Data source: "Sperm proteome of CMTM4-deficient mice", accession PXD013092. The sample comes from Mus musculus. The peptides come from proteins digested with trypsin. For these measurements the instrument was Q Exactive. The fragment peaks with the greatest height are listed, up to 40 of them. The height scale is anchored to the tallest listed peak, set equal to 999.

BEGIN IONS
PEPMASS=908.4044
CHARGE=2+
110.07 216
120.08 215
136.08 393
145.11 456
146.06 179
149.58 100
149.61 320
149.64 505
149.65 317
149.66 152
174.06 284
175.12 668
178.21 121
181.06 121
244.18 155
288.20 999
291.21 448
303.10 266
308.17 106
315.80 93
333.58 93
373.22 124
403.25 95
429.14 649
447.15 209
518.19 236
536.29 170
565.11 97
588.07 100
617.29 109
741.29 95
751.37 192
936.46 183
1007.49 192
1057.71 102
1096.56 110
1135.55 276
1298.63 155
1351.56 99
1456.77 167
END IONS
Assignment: (+42.01)-MESGAYGAANAGGSFDLR
Estimated confidence: high
Modifications: acetylation on the N-terminus; Chemical formula: C76H114N22O28S; Precursor mass error: +2.7 ppm; Cleavages seen: 10 of 17; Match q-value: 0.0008; Neutral mass: 1814.794 Da; Residues the ladder does not order: S3-G4, G7-A8, N10-A11, G12-D16
Explained peaks: 175.12 [y1 +R]; 288.20 [y2 +L]; 751.37 [y7]; 936.46 [y9 +NA]; 1007.49 [y10 +A]; 1135.55 [y12 +GA]; 174.06 [b1 +(+42.01)-M]; 303.10 [b2 +E]; 447.15 [b4 +SG]; 518.19 [b5 +A]; 429.14 [b4-18]; 146.06 [a1]; 120.08 [imm F]; 136.08 [imm Y]